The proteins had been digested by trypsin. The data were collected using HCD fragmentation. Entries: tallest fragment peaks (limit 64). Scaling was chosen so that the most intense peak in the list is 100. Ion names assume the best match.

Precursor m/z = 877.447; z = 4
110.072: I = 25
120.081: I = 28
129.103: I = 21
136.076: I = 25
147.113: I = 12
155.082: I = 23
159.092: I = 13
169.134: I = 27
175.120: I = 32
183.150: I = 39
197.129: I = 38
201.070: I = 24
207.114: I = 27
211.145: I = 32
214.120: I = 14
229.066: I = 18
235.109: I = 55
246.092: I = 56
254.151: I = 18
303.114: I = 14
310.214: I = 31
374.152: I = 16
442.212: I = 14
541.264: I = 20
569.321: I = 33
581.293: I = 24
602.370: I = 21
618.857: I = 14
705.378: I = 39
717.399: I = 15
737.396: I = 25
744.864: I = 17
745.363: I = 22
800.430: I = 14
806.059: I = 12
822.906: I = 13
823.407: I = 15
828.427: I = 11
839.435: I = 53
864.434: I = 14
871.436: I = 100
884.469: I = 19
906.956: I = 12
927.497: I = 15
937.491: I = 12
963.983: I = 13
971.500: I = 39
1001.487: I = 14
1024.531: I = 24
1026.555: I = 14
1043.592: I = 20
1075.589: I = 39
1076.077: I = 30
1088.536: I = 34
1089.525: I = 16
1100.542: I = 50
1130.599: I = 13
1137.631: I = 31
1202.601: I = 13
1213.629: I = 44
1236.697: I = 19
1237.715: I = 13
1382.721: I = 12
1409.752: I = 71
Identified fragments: 175.120 y(1), 602.370 y(6), 717.399 y(7), 864.434 y(8), 1001.487 y(9), 1088.536 y(10), 744.864 y(14)^2, 822.906 y(16)^2, 871.436 y(17)^2, 581.293 y(17)^3, 906.956 y(18)^2, 963.983 y(19)^2, 839.435 y(24)^3, 246.092 b(2), 1382.721 b(12), 800.430 y(8)-64, 937.491 y(9)-64, 229.066 b(2)-17, 254.151 PGV internal, 310.214 PLV internal, 541.264 PGVTAD internal, 110.072 H immonium, 136.076 Y immonium, 745.363 y(14)^2+i, 823.407 y(16)^2+i
Hits:
#1 MNPLVSVLHLYDVVNAPGVTADISHM[+15.9949]DTGAVVR (confidence 0.90)
Elemental formula: C153H248N42O48S2 | Calculated monoisotopic mass: 3505.7698 Da | Explained intensity: 39% | Bonds covered: 14 of 32 | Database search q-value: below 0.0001 | Neutral mass: 3505.759 Da | Order taken from the database: M1-N2, P3-H9, L10-D12, G18-V19, T20-I23, T28-V32